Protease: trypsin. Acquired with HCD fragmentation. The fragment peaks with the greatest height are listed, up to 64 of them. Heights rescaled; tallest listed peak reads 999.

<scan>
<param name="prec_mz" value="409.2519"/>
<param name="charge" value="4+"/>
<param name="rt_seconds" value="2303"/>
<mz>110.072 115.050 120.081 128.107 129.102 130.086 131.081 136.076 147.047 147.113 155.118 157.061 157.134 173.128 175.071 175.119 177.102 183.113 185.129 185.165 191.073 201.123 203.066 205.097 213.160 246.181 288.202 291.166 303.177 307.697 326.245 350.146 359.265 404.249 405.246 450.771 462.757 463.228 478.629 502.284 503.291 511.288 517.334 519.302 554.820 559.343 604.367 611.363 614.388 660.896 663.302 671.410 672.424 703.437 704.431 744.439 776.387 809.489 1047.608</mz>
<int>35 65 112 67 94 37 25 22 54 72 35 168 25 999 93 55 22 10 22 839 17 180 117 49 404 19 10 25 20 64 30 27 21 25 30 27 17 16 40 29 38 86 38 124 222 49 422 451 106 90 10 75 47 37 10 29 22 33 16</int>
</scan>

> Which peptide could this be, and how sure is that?
TVLVIAHRLQTVQR
Est. probability: 99%

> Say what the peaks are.
imm H 110.072 | a2 173.128 | y1 175.119 | b2-H2O 183.113 | b2 201.123 | y2 303.177 | int. LVI 326.245 | y7^2 450.771 | y12^3 478.629 | y4 503.291 | y8^2 519.302 | y9^2 554.820 | y10^2 611.363 | y11^2 660.896 | y6 744.439

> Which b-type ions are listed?
b2.

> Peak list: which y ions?
y1, y2, y4, y6, y7, y8, y9, y10, y11 and y12.

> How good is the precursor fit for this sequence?
By calculation the m/z is 409.2520, which means an error of -0.2 ppm.

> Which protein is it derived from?
Antigen peptide transporter 2 (TAP2, Q03519), residues 655 to 668.